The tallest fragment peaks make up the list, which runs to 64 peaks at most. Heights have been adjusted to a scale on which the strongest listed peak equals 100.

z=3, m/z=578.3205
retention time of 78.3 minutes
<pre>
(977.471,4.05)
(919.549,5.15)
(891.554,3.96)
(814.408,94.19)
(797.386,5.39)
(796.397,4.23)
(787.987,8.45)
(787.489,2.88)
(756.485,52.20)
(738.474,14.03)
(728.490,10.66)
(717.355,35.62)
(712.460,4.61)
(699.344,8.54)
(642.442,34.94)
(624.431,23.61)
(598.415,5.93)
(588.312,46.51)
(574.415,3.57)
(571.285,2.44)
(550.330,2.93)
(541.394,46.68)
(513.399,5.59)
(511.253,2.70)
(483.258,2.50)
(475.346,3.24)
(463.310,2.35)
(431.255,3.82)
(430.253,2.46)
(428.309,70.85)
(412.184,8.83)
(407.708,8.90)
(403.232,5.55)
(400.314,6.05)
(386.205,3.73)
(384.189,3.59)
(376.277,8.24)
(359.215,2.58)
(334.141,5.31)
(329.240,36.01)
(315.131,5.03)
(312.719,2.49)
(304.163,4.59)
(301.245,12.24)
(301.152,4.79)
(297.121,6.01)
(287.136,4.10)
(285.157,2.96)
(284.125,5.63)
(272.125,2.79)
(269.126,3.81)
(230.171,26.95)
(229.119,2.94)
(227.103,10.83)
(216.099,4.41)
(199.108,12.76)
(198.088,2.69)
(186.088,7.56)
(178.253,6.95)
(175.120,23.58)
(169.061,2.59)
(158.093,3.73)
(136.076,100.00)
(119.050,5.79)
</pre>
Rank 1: (tmt)-VVITNYPEGQVER, 99%
Molecular formula: C74[13C]4H126N19[15N]O24; Calculated monoisotopic mass: 1731.9358 Da; Mass error: +2.2 ppm; Share of listed intensity explained: 89%; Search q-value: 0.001; Protein match: Glutamine--tRNA ligase (glnS, B8G0E0); Position in protein: 350-362; Measured neutral mass: 1731.940 Da
Peak assignments:
<pre>
(977.471,4.05) <y8>
(919.549,5.15) <b6>
(891.554,3.96) <a6>
(814.408,94.19) <y7>
(797.386,5.39) <y7-NH3>
(796.397,4.23) <y7-H2O>
(787.987,8.45) <?>
(787.489,2.88) <?>
(756.485,52.20) <b5>
(738.474,14.03) <b5-H2O>
(728.490,10.66) <a5>
(717.355,35.62) <y6>
(712.460,4.61) <?>
(699.344,8.54) <y6-H2O>
(642.442,34.94) <b4>
(624.431,23.61) <b4-H2O>
(598.415,5.93) <?>
(588.312,46.51) <y5>
(574.415,3.57) <?>
(571.285,2.44) <y5-NH3>
(550.330,2.93) <?>
(541.394,46.68) <b3>
(513.399,5.59) <a3>
(511.253,2.70) <internal-PEGQV>
(483.258,2.50) <?>
(475.346,3.24) <?>
(463.310,2.35) <?>
(431.255,3.82) <?>
(430.253,2.46) <?>
(428.309,70.85) <b2>
(412.184,8.83) <internal-PEGQ>
(407.708,8.90) <y7++>
(403.232,5.55) <y3>
(400.314,6.05) <a2>
(386.205,3.73) <y3-NH3>
(384.189,3.59) <?>
(376.277,8.24) <?>
(359.215,2.58) <?>
(334.141,5.31) <?>
(329.240,36.01) <b1>
(315.131,5.03) <internal-EGQ>
(312.719,2.49) <?>
(304.163,4.59) <y2>
(301.245,12.24) <a1>
(301.152,4.79) <?>
(297.121,6.01) <internal-EGQ-H2O>
(287.136,4.10) <y2-NH3>
(285.157,2.96) <internal-GQV>
(284.125,5.63) <internal-PEG>
(272.125,2.79) <?>
(269.126,3.81) <?>
(230.171,26.95) <tag ion>
(229.119,2.94) <internal-VE>
(227.103,10.83) <internal-PE>
(216.099,4.41) <internal-TN>
(199.108,12.76) <internal-PE-CO>
(198.088,2.69) <internal-TN-H2O>
(186.088,7.56) <internal-GQ>
(178.253,6.95) <?>
(175.120,23.58) <y1>
(169.061,2.59) <?>
(158.093,3.73) <y1-NH3>
(136.076,100.00) <imm Y>
(119.050,5.79) <?>
</pre>

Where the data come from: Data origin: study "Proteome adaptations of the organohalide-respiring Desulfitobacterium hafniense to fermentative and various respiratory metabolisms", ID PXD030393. Taxonomy: Desulfitobacterium hafniense DCB-2. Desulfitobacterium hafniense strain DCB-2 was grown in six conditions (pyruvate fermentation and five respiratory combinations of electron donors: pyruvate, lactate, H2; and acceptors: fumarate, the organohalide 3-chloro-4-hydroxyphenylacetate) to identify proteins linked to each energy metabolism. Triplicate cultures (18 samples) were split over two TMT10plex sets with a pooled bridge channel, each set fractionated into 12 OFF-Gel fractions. Sample details: strain: DCB-2; material: cells; extract: OFF-Gel peptide fraction; fraction: 02. The protease here was trypsin. Mass spectrometer Orbitrap Fusion Lumos, fragmentation HCD.